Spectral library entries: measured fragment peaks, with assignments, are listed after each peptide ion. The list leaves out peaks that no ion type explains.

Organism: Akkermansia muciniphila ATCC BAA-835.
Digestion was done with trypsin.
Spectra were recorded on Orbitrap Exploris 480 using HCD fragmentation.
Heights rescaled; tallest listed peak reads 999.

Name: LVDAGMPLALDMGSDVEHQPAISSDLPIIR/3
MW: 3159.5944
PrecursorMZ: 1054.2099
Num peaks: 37
104.053 30 imm M
110.071 41 imm H
175.119 78 y1
183.149 52 int. PL-CO
185.165 221 a2
211.144 50 int. PL
213.160 105 b2
244.093 158 int. DAG
260.107 33 int. AGM
282.181 76 int. PLA
328.187 197 b3
375.134 147 int. DAGM
395.265 33 int. PLAL
399.223 34 b4
428.252 41 a5
456.247 147 b5
498.340 92 y4
510.293 81 int. PLALD
559.292 57 a6
587.287 135 b6
611.424 274 y5
813.487 35 y7
967.502 73 y18++
1013.595 43 y9
1033.030 142 y19++
1090.543 144 y20++
1147.082 154 y21++
1181.690 520 y11
1239.134 53 y23++
1278.664 57 y24-H2O++
1287.672 999 y24++
1309.749 96 y12
1353.194 49 y25++
1381.709 107 y26++
1417.226 38 y27++
1446.808 66 y13
1474.738 74 y28++
Assignment confidence: 0.99

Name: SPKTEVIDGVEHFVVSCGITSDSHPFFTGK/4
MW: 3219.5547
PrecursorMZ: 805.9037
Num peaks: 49
110.071 686 imm H
120.081 230 imm F
129.102 797 y1-H2O
147.112 148 y1
157.097 311 b3++
185.092 245 b2
186.123 164 y2-H2O
204.134 227 y2
226.155 181 int. PK
231.097 107 int. TE
305.182 208 y3
313.187 250 b3
414.235 166 b4
452.252 117 y4
460.735 182 y8++
543.276 112 b5
561.765 115 y10++
612.289 291 y11++
642.345 186 b6
646.828 373 b12++
689.331 148 y19+++
696.372 999 y6
720.359 303 b13++
755.418 104 b7
759.880 174 y28++++
760.126 327 y28++++ isotope
760.376 247 y28++++ 2nd isotope
769.897 290 b14++
784.381 371 y22+++
792.358 206 y15++
801.646 347 prec-NH3++++
801.900 254 prec-NH3++++ isotope
819.431 267 b15++
833.425 189 y7
841.899 237 y16++
870.465 171 b8
891.432 241 y17++
920.456 208 y8
934.462 108 b18-NH3++
942.967 407 b18++
964.971 142 y18++
970.147 134 y27+++
999.509 174 b19++
1026.539 134 b10
1035.490 147 y9
1122.527 282 y10
1155.591 227 b11
1223.571 377 y11
1233.570 115 y23++
Assignment confidence: 0.90

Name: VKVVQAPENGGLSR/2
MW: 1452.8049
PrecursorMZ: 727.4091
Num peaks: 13
175.119 63 y1
228.170 338 b2
309.227 99 b3-H2O
327.241 328 b3
426.310 84 b4
625.403 154 b6
677.874 175 y13++
829.416 999 y8
900.453 650 y9
1011.493 117 y10-NH3
1028.511 677 y10
1127.582 695 y11
1226.648 483 y12
Assignment confidence: 0.99

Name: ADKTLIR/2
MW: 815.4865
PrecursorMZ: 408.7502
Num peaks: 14
112.087 81 imm R-NH3
159.076 124 a2
175.119 739 y1
187.071 71 b2
288.203 111 y2
307.206 163 y5-NH3++
315.718 244 y5++
364.228 86 y6-H2O++
373.233 209 y6++
401.287 300 y3
484.327 58 y4-H2O
502.335 999 y4
630.430 306 y5
745.460 101 y6
Assignment confidence: 0.99

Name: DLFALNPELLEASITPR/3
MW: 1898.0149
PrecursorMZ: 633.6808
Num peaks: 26
102.055 188 imm E
120.081 644 imm F
201.123 972 a2
219.112 109 int. FA
227.103 179 int. PE
229.118 512 b2
243.133 100 int. EL
255.144 117 y2-NH3
272.173 242 y2
340.187 144 int. PEL
341.145 99 int. NPE
373.219 430 y3
376.186 369 b3
447.223 292 b4
486.302 319 y4
560.304 164 b5
573.338 772 y5
582.311 99 int. PELLE
613.345 211 y11++
644.373 999 y6
755.405 117 y7-H2O
773.415 965 y7
886.503 553 y8
900.455 130 b8
999.584 300 y9
1225.681 322 y11
Assignment confidence: 0.99

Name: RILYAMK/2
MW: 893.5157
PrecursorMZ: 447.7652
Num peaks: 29
101.107 15 imm K
104.053 399 imm M
112.087 14 imm R-NH3
129.102 386 y1-H2O
130.086 361 y1-NH3
136.076 80 imm Y
147.113 521 y1
260.143 36 y2-H2O
270.192 16 b2
277.154 12 int. LY
278.153 193 y2
349.191 56 y3
355.281 22 a3
366.250 17 b3-NH3
383.275 119 b3
438.761 25 prec-H2O++
439.252 62 prec-NH3++
512.254 23 y4
518.345 74 a4
529.311 27 b4-NH3
546.339 349 b4
589.381 386 a5
600.351 72 b5-NH3
617.376 999 b5
625.339 25 y5
720.422 518 a6
731.389 22 b6-NH3
738.420 17 y6
748.416 542 b6
Assignment confidence: 0.99